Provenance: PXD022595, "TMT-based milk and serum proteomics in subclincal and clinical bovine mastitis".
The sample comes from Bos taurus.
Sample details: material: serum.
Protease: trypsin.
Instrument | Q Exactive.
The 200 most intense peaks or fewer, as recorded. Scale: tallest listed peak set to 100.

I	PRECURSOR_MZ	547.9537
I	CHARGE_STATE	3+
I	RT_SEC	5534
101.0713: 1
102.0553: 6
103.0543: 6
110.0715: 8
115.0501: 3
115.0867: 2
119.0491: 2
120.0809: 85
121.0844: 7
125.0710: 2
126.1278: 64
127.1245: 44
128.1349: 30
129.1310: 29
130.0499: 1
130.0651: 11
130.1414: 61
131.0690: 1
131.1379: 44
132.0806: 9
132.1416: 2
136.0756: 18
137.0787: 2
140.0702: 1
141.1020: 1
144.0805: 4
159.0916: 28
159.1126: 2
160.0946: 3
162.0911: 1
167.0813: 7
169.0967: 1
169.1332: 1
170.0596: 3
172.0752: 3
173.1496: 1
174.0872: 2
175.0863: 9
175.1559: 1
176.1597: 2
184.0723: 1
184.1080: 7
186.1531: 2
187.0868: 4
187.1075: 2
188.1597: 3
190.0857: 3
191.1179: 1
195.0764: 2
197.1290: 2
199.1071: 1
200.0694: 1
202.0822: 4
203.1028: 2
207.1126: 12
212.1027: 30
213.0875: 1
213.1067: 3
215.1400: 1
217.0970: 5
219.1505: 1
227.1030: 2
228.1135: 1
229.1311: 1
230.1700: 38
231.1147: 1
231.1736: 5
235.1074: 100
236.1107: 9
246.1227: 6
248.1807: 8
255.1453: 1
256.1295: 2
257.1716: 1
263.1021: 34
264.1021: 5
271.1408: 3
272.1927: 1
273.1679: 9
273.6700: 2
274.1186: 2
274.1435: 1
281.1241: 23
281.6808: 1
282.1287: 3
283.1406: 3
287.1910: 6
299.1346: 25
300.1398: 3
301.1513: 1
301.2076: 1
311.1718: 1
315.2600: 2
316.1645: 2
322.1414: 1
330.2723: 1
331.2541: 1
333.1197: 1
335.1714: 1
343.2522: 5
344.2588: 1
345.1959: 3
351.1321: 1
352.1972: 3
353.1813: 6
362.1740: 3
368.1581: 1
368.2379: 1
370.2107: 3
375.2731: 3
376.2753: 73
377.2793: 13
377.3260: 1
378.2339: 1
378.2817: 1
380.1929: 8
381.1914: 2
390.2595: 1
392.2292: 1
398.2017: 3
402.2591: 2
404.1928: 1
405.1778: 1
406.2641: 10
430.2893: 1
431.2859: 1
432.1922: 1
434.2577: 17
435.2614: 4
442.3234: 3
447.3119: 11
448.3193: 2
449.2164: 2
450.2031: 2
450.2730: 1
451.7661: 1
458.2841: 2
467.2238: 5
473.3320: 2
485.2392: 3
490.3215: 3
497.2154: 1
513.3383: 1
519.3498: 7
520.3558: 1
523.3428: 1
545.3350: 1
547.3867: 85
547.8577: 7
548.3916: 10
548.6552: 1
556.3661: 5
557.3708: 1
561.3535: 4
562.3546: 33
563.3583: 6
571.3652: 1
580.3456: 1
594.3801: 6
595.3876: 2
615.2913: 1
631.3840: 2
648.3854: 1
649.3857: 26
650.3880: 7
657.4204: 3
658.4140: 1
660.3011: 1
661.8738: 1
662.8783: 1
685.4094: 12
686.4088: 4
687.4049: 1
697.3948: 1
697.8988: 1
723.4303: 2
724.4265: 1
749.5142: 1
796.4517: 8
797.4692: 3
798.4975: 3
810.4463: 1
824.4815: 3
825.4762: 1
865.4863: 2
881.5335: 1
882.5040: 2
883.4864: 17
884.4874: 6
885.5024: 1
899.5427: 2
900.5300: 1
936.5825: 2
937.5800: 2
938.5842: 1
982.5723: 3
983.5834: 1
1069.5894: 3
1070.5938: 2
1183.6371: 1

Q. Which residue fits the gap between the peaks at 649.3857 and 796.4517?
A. Taking the difference yields 147.0660, in agreement with phenylalanine (F), residue mass 147.0684.

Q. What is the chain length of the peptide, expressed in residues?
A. It has 12 residues.

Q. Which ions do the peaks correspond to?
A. 376.2753 is y1 +K[TMT6plex], 562.3546 is y2 +W, 281.6808 is y2++, 649.3857 is y3 +S, 796.4517 is y4 +F, 883.4864 is y5 +S, 1069.5894 is y7 +SV, 1183.6371 is y8 +N, 263.1021 is b2 +DF, 362.1740 is b3 +V, 660.3011 is b6 +PNS, 273.1679 is y2-NH3++, 235.1074 is a2, 159.1126 is internal-SV-CO, 169.0967 is internal-SV-H2O, 169.1332 is internal-VP-CO, 174.0872 is internal-NS-CO, 184.0723 is internal-NS-H2O, 184.1080 is internal-PN-CO, 187.1075 is internal-SV, 197.1290 is internal-VP, 202.0822 is internal-NS, 212.1027 is internal-PN, 246.1227 is internal-SW-CO, 274.1186 is internal-SW, 281.1241 is internal-PNS-H2O, 283.1406 is internal-NSV-H2O, 299.1346 is internal-PNS, 301.1513 is internal-NSV, 311.1718 is internal-VPN, 322.1414 is internal-SFS, 398.2017 is internal-VPNS, 120.0809 is imm(F), 159.0916 is imm(W), 230.1700 is cleaved tag, 126.1278 is tag reporter, 127.1245 is tag reporter, 128.1349 is tag reporter, 129.1310 is tag reporter, 130.1414 is tag reporter, 131.1379 is tag reporter, 121.0844 is imm(F) isotope, 132.1416 is tag reporter isotope, 160.0946 is imm(W) isotope, 213.1067 is internal-PN isotope, 231.1736 is cleaved tag isotope, 236.1107 is a2 isotope, 273.6700 is y2-NH3++ isotope, 282.1287 is internal-PNS-H2O isotope, 300.1398 is internal-PNS isotope, 377.2793 is y1 isotope, 378.2817 is y1 2nd isotope, 563.3583 is y2 isotope, 650.3880 is y3 isotope, 884.4874 is y5 isotope, 1070.5938 is y7 isotope

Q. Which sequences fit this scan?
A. DFVPNSVSFSWK[TMT6plex]
Confidence: confident, 99%
Could also be: nothing close